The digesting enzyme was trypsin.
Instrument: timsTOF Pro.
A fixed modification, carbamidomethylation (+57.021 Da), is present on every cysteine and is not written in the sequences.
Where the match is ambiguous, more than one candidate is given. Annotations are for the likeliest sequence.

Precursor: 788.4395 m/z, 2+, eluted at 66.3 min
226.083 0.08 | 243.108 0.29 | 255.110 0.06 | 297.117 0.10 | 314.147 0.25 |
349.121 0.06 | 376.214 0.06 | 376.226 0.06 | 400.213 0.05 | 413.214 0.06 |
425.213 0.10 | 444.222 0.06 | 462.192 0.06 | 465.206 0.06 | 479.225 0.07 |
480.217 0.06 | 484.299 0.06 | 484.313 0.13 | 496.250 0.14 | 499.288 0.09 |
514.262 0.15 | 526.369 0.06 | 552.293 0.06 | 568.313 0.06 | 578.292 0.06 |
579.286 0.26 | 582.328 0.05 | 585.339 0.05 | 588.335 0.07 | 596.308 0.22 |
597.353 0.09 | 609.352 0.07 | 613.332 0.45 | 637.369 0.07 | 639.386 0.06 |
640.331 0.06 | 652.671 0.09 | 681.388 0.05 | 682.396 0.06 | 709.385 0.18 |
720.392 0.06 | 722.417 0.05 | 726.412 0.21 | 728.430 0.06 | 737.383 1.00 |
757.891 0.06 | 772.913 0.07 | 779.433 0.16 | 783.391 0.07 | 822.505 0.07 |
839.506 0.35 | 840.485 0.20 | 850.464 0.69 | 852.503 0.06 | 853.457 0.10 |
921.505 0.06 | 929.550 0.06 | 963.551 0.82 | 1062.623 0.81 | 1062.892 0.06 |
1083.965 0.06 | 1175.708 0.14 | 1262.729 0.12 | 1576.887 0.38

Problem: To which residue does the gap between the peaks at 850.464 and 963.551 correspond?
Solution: Observed 113.087, residue mass 113.084, matched to leucine or isoleucine (L/I).

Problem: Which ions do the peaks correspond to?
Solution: {"y6": 737.38, "y8": 963.55, "y9": 1062.62, "y7": 850.46, "b6": 613.33, "b8": 839.51, "b2": 243.11, "b3": 314.15, "b6-NH3": 596.31, "b7": 726.41, "b7-NH3": 709.39, "precursor-H2O++": 779.43, "b5": 514.26, "y10": 1175.71, "b5-H2O": 496.25, "y11": 1262.73, "b3-NH3": 297.12, "b2-NH3": 226.08, "y3": 376.21, "y5": 640.33, "a6": 585.34, "y13-H2O++": 722.42}

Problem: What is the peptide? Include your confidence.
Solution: {"NQASLVILPTYQTK": "very high, 99%"}

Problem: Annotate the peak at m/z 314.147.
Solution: The peak at m/z 314.147 belongs to b3, i.e. the first 3 residues (NQA), charge 1+.

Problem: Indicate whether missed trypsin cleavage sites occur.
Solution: None.